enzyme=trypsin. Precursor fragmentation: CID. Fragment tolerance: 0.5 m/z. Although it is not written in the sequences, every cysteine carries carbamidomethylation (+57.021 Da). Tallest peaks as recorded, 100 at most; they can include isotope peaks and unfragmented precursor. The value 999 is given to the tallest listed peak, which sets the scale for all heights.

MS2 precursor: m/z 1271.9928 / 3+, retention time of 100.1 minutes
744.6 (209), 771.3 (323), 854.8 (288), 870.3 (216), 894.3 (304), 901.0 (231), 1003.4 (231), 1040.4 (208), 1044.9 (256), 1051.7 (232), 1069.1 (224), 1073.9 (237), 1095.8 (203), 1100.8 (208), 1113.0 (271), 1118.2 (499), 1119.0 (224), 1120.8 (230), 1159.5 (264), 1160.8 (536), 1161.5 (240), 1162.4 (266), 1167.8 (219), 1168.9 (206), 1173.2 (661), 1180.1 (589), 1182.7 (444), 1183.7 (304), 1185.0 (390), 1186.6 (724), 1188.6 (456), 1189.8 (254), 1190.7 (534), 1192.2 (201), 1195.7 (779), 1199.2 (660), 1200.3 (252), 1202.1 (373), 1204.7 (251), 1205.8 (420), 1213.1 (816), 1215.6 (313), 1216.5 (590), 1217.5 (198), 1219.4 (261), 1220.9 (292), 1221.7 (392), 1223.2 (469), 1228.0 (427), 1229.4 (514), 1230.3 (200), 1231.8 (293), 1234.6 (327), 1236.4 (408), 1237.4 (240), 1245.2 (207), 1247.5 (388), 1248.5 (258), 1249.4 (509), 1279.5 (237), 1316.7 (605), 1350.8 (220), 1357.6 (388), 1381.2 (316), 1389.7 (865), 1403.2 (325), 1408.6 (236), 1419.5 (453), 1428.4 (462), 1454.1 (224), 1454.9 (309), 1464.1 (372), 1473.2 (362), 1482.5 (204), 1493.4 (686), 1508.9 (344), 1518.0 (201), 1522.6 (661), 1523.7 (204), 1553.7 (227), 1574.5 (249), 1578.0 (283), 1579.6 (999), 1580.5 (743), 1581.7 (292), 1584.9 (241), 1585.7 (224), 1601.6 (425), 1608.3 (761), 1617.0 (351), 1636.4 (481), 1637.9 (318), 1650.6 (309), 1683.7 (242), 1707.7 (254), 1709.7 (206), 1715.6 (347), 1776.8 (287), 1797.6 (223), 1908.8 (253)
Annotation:
y7: 771.3
y8: 870.3
y10: 1040.4
y25++: 1357.6
y32++: 1715.6
b20++: 1118.2
b27++: 1473.2
b28++: 1522.6
b30++: 1636.4
b14-NH3: 1584.9
Match: VWVN[Deamidated]GNKPGFIQFLGETQFAPGQWAGIVLDEPIGK
Confidence in the match: 60%
Next best: VWVNGN[Deamidated]KPGFIQFLGETQFAPGQWAGIVLDEPIGK (confidence 10%); VWVNGNKPGFIQ[Deamidated]FLGETQFAPGQWAGIVLDEPIGK (confidence 10%); VWVNGNKPGFIQFLGETQ[Deamidated]FAPGQWAGIVLDEPIGK (confidence 5%)